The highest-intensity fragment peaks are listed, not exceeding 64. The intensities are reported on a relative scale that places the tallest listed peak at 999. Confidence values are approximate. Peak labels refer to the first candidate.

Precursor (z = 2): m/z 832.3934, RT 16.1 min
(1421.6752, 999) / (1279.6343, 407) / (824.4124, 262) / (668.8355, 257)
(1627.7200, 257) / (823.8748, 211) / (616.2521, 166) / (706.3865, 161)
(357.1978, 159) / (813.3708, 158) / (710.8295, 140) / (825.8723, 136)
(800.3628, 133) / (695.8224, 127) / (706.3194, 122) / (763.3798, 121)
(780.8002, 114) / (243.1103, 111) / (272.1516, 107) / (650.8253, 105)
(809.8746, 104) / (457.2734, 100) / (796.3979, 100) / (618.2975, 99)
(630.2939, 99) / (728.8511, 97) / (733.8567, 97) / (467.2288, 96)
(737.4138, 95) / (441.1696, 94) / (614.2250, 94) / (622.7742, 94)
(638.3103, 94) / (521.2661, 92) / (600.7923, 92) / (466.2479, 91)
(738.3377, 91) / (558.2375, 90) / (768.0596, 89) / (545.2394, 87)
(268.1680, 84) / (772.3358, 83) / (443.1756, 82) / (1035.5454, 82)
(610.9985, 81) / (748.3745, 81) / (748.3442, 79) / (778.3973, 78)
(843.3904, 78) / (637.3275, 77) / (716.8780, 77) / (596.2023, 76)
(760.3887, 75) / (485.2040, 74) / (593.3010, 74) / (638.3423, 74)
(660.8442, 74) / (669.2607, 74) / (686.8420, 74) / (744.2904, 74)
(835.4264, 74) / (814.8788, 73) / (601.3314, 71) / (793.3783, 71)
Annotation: y4+ at 521.27 | y12+ at 1421.68 | b2+ at 243.11 | y4-CH4SO+ at 457.27 | precursor-NH3++ at 823.87
Candidate: NQPNNDFELALM[+15.9949]NK 60%
Precursor neutral mass: 1662.772 Da

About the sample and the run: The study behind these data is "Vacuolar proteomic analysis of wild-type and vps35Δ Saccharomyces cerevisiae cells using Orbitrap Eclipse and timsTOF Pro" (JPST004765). The analysed material came from Saccharomyces cerevisiae. Recorded for this sample: strain: BY4741; material: isolated vacuoles; genotype: wild type; time: stationary phase. Digestion was done with trypsin.